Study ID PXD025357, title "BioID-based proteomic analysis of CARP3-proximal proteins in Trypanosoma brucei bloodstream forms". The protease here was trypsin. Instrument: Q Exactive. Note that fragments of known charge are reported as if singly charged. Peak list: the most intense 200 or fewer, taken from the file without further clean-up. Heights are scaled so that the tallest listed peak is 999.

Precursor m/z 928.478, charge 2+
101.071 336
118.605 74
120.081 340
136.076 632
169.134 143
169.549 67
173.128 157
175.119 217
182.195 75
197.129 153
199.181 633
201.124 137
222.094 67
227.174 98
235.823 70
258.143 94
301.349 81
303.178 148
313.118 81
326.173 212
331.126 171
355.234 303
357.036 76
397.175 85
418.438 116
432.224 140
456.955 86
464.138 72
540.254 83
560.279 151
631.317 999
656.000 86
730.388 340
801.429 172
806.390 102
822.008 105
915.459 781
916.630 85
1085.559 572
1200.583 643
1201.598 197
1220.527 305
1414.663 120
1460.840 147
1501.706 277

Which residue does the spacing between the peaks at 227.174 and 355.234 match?
The distance between the peaks is 128.060, which fits the residue mass of glutamine (Q), 128.059.

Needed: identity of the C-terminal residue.
Arginine (R).

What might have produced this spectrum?
LIQSDVDGLNAVAQEQR
P(correct): 0.99
Also possible: none close

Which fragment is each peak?
175.119 (y(1)) | 303.178 (y(2)) | 432.224 (y(3)) | 560.279 (y(4)) | 631.317 (y(5)) | 730.388 (y(6)) | 801.429 (y(7)) | 915.459 (y(8)) | 1085.559 (y(10)) | 1200.583 (y(11)) | 1501.706 (y(14)) | 227.174 (b(2)) | 355.234 (b(3)) | 806.390 (y(15)-H2O²⁺) | 199.181 (a(2)) | 331.126 (int QSD) | 101.071 (immonium Q)

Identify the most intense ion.
For m/z 631.317, the assignment is y(5): the last 5 residues (AQEQR), charge 1+.